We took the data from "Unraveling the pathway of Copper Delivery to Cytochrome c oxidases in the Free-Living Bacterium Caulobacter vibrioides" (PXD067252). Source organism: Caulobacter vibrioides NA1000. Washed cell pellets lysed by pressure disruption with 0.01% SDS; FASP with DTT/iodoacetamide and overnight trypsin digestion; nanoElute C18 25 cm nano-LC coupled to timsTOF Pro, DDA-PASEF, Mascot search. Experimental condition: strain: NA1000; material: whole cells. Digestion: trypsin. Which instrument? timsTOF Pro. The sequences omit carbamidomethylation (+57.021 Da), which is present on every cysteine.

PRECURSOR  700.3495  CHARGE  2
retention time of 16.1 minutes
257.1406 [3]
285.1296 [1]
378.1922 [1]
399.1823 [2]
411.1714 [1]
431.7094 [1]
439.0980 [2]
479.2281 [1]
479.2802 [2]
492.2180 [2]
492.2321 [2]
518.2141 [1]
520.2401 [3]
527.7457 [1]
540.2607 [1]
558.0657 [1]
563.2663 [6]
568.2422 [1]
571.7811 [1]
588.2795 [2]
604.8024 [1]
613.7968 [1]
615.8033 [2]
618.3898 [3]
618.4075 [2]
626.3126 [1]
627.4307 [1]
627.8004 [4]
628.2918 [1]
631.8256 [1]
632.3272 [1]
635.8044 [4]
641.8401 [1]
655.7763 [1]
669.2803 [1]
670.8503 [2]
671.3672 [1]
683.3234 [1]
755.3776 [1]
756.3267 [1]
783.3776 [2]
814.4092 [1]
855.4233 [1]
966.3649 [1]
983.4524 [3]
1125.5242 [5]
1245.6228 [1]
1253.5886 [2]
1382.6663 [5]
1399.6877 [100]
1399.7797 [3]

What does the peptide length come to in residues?
Peptide length = 12 residues.

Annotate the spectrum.
ion	m/z
y11^2+	631.83
b2	285.13
b3	399.18
b6	783.38
b8	983.45
b8^2+	492.23
b9^2+	527.75
b10	1125.52
b10^2+	563.27
b11	1253.59
y11-NH3	1245.62
a2	257.14
a6	755.38
p	1399.69
y11^2+ 13C	632.33

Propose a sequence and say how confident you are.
{"HFNRPMAEAAQK": "99%"}

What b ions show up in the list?
b2, b3, b6, b8, b9, b10 and b11.

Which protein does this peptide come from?
Aminobenzoyl-glutamate utilization protein B (CCNA_01625, A0A0H3C7W5), residues 335 to 346.

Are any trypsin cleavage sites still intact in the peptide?
None present.

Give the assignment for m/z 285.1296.
What appears at m/z 285.1296 is b2, namely the first 2 residues (HF), charge 1+.